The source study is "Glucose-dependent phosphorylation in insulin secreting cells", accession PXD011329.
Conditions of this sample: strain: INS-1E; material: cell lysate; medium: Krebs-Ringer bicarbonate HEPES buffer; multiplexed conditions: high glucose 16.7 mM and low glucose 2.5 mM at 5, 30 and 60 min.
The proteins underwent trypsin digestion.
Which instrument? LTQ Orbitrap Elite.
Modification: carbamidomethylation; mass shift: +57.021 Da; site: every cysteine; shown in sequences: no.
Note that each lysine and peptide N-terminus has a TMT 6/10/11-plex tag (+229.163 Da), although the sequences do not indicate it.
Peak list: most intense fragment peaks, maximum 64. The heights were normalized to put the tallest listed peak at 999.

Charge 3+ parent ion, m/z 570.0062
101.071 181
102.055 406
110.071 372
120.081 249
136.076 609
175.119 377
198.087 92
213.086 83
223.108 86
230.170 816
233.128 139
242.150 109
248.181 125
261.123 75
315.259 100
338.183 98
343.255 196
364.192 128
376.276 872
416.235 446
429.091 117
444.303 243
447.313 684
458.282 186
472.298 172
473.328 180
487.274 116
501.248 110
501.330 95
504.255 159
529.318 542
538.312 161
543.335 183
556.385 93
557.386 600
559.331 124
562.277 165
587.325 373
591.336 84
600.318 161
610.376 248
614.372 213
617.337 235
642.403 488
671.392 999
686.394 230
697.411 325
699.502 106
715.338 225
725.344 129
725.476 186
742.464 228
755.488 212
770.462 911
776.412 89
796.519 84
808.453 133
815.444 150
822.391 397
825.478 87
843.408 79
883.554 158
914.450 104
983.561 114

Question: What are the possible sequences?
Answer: IEAAGVIQSYAK
Probability: 99%

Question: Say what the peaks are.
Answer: {"imm(Q)": 101.07, "imm(E)": 102.06, "imm(Y)": 136.08, "intact tag": 230.17, "a1": 315.26, "b1": 343.26, "y1": 376.28, "a2": 444.30, "y2": 447.31, "b2": 472.30, "b3": 543.34, "y3": 610.38, "b4": 614.37, "b5": 671.39, "y4": 697.41, "a6": 742.46, "b6": 770.46, "b7": 883.55}

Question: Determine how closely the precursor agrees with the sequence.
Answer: Calculated m/z 570.0064 implies an error of -0.3 ppm.

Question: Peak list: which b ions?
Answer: b1, b2, b3, b4, b5, b6 and b7.

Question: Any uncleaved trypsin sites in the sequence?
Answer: Count: 0.

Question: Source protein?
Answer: Pericentriolar material 1 (Pcm1, A0A8I5ZUW5), residues 1808 to 1819; it is shared, with other genes numbering 1.